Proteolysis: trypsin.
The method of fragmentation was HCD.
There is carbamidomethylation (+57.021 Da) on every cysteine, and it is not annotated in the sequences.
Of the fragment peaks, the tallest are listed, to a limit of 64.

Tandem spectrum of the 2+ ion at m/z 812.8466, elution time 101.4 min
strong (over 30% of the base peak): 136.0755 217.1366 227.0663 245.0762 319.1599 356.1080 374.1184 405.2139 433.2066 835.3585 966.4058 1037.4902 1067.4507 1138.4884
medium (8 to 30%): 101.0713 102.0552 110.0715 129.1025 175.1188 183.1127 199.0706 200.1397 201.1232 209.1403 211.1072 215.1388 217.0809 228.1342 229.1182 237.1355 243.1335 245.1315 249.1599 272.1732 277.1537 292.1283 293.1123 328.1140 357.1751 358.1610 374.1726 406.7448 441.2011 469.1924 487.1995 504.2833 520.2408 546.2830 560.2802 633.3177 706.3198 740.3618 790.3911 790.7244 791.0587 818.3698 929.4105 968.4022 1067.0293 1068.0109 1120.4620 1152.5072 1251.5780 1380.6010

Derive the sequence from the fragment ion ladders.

Precursor at m/z 812.8466 and 2+, hence neutral mass 1623.679 Da.

y ladder as read from the C-terminus, with water plus a proton (19.018) as the base:
y? 319.1599: +300.1421 = a gap consistent with H + Y, or N + W
y? 433.2066: +114.0467 = N
y? 546.2830: +113.0764 = L/I
y? 706.3198: +160.0368 = C(+57.02)
y? 835.3585: +129.0387 = E
y? 966.4058: +131.0473 = M
y? 1067.4507: +101.0449 = T
y? 1138.4884: +71.0377 = A
y? 1251.5780: +113.0896 = L/I
y? 1380.6010: +129.0230 = E
Between the last y ion and the whole peptide (MH+): 244.08 = a gap consistent with D + E, or M(+15.99) + P

b series, reading in from the N-terminus, initial value a proton (1.007):
b2 245.0762: +244.0689 = a gap consistent with D + E, or M(+15.99) + P
b3 374.1184: +129.0422 = E
b4 487.1995: +113.0811 = L/I

Sequence with mass gaps: <244.0689>ELATMECLN<300.1421>. Mass does not tell L from I, so L stands for either.

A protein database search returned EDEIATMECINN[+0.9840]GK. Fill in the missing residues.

ED accounts for the 244.0689 gap (calc. 244.070).
N[+0.9840]GK accounts for the 300.1421 gap (calc. 300.143).
Calculated mass 1623.676 Da; observed 1623.679 Da.

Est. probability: 98%
What each peak is: {"102.06": "a1", "129.10": "y1-H2O", "200.14": "internal-IN-CO", "215.14": "internal-EI-CO", "217.08": "a2", "227.07": "b2-H2O", "228.13": "internal-IN", "243.13": "internal-EI", "245.08": "b2", "319.16": "y3", "356.11": "b3-H2O", "358.16": "internal-DEI", "374.12": "b3", "433.21": "y4", "469.19": "b4-H2O", "487.20": "b4", "546.28": "y5", "706.32": "y6", "835.36": "y7", "966.41": "y8", "1067.45": "y9", "1120.46": "y10-H2O", "1138.49": "y10", "1251.58": "y11", "1380.60": "y12"}